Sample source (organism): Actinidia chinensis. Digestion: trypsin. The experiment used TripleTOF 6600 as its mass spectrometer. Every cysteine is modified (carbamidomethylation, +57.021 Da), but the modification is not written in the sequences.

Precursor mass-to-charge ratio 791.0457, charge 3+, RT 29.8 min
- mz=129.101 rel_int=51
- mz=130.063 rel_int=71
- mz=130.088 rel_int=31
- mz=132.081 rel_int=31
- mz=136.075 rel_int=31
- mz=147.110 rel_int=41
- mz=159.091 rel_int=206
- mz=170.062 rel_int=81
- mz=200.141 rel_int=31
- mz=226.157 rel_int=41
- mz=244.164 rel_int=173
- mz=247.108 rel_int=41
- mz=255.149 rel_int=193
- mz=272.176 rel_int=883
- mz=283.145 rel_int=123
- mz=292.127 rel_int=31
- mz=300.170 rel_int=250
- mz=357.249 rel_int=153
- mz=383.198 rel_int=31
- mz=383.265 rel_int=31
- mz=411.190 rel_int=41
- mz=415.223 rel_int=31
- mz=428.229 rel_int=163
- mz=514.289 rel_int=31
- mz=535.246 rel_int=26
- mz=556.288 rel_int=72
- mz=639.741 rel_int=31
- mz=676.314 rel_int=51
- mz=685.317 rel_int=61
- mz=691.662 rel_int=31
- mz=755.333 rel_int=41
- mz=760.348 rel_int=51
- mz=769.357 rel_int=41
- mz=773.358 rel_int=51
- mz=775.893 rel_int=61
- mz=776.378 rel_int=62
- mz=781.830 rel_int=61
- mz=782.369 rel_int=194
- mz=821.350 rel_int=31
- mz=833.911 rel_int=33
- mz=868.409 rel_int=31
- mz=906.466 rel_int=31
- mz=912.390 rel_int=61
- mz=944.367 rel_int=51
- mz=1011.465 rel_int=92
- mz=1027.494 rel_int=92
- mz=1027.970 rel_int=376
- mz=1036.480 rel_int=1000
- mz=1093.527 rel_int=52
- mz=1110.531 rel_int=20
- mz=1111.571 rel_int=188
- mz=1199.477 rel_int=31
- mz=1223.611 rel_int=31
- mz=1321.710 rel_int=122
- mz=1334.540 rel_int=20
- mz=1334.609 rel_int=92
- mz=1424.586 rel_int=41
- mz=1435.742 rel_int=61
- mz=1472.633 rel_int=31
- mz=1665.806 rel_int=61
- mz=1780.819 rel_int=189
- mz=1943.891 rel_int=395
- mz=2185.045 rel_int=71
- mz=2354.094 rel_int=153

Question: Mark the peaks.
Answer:
m/z 147.11: y1 +K
m/z 244.16: y2 +P
m/z 357.25: y3 +I
m/z 1111.57: y9
m/z 556.29: y9++
m/z 1321.71: y11 +PI
m/z 1435.74: y12 +N
m/z 775.89: y13++ +D
m/z 1665.81: y14 +D
m/z 1780.82: y15 +D
m/z 1943.89: y16 +Y
m/z 1036.48: y17++ +Q
m/z 2185.05: y18 +I
m/z 300.17: b2 +WI
m/z 428.23: b3 +Q
m/z 821.35: b6 +YDD
m/z 129.10: y1-H2O
m/z 130.09: y1-NH3
m/z 226.16: y2-H2O
m/z 1027.97: y17-NH3++
m/z 272.18: a2
m/z 292.13: internal-QY
m/z 755.33: internal-PQREED
m/z 136.08: Y immonium
m/z 159.09: W immonium

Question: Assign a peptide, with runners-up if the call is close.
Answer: WIQYDDDNPIPQREEDIPK, almost certain, 99%

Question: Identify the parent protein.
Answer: Ubiquitin carboxyl-terminal hydrolase (CEY00_Acc22291, A0A2R6PSX2), residues 439 to 457 (not unique: other genes encoding it, 1).

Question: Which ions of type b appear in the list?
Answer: b2, b3 and b6.

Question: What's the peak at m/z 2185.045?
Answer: Assignment for m/z 2185.045: y18, i.e. the last 18 residues (IQYDDDNPIPQREEDIPK), charge 1+.